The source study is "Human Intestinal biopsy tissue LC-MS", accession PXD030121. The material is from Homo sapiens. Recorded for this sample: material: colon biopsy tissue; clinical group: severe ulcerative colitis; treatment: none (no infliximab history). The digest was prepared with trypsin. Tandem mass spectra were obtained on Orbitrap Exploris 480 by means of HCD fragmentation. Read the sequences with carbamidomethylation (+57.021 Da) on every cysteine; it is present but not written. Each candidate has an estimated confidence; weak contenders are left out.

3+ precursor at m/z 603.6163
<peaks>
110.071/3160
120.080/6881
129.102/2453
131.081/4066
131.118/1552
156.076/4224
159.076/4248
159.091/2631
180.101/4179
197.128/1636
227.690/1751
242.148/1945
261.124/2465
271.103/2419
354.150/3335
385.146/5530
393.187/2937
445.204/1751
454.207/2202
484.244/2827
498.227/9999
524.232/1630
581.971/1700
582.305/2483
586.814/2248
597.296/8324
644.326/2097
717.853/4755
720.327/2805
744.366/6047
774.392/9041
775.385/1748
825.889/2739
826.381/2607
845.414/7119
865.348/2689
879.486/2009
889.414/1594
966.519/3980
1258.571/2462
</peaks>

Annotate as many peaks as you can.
[(156.076, "y1+ +H"), (271.103, "y2+ +D"), (385.146, "y3+ +N"), (498.227, "y4+ +L"), (597.296, "y5+ +V"), (744.366, "y6+ +F"), (845.414, "y7+ +T"), (1258.571, "y11+"), (825.889, "y15++"), (159.076, "b2+ +AS"), (865.348, "b9+"), (524.232, "b11-H2O++"), (131.081, "a2+"), (393.187, "internal-PGHT"), (110.071, "imm. H"), (120.080, "imm. F")]

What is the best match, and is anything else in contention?
* ASPGHTPGCVTFVLNDH, secure, 99%

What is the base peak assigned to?
m/z 498.227 is due to y4+, that is, the last 4 residues (LNDH), charge 1+.

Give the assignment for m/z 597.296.
What appears at m/z 597.296 is y5+, namely the last 5 residues (VLNDH), charge 1+.

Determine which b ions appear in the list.
b2 and b9.

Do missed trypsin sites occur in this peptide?
Zero missed sites.